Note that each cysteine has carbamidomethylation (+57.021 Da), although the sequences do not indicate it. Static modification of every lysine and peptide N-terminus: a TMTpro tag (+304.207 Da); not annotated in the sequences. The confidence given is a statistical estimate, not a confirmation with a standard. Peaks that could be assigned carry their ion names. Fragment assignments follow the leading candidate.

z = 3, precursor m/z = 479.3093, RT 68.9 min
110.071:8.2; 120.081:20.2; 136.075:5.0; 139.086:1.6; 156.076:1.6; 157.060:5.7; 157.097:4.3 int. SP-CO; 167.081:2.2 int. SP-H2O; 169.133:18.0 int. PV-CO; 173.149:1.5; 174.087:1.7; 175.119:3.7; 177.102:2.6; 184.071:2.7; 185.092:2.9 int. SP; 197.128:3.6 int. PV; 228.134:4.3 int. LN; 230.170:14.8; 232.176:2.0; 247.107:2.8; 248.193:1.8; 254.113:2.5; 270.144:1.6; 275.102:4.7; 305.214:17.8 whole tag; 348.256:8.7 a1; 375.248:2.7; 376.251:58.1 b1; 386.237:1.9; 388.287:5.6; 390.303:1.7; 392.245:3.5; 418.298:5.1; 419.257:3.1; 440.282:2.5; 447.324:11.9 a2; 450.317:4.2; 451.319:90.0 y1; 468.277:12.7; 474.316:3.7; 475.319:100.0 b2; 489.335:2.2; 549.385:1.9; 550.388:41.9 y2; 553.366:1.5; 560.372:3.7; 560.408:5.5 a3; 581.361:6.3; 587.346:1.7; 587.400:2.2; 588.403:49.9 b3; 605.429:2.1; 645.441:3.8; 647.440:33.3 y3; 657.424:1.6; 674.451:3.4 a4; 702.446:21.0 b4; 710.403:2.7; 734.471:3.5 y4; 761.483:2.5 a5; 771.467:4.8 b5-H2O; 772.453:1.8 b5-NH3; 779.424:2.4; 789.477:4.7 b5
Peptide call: AVLNSPVK (confident)
Calculated mass: 1434.9055 Da
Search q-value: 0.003
Protein's organism: Mus musculus
Observed mass: 1434.906 Da
Order not fixed by the main ion series: none

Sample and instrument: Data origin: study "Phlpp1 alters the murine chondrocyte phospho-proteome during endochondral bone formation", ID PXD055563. Source species: Mus musculus. Sample details: material: chondrocytes; extract: total protein (unenriched); fraction: 03. Cleavage enzyme: trypsin. Acquisition instrument: Orbitrap Fusion Lumos.